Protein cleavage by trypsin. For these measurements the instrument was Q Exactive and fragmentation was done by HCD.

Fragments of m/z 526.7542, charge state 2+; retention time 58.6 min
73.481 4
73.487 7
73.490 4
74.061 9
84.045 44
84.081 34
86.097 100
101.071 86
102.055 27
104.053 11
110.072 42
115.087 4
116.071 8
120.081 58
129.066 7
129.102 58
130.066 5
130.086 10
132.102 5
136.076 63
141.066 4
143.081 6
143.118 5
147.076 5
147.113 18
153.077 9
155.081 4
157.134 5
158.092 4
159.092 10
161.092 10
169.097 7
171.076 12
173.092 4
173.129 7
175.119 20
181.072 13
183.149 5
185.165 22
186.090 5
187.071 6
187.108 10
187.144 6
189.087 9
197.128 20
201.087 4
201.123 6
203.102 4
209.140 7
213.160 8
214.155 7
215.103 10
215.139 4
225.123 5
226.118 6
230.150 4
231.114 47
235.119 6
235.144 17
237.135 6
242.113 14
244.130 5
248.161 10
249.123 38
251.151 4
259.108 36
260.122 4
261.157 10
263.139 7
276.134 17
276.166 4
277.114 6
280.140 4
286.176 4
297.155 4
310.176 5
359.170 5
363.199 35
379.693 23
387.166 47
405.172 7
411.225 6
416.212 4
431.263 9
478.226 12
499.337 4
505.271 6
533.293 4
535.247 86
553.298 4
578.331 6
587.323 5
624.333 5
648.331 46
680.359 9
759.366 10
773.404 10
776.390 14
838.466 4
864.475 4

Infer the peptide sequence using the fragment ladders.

Charge 2+ and m/z 526.7542 put the neutral mass of the precursor at 1051.494 Da.

y series, read from the C-terminus, starting from water plus a proton (19.018):
y1 175.119: +156.101 = R
y2 276.166: +101.047 = T
y3 363.199: +87.033 = S
y4 478.226: +115.027 = D
y5 535.247: +57.021 = G
y6 648.331: +113.084 = L/I
y7 776.390: +128.059 = Q
What remains between the final y ion and the whole peptide (MH+)? 276.11 = a gap that fits E + F (order open)

What the steps support is <gap 276.11>QLGDSTR; they leave the rest open. Each L may be isoleucine.

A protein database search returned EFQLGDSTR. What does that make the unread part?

The gap of 276.11 is EF, calculated 276.111.
Whole peptide: calculated 1051.493 Da, measured 1051.494.

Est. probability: 0.99
Ions assigned:
imm. L/I 86.097
imm. Q 101.071
y5 535.247
imm. F 120.081
b3-H2O 387.166
y6 648.331
imm. E-H2O 84.045
a2 249.123
b2-H2O 259.108
y3 363.199
a1 102.055
y7-H2O 2+ 379.693
y1 175.119
y7 776.390
y4 478.226
y7-NH3 759.366
imm. T 74.061
y2 276.166
y1-NH3 158.092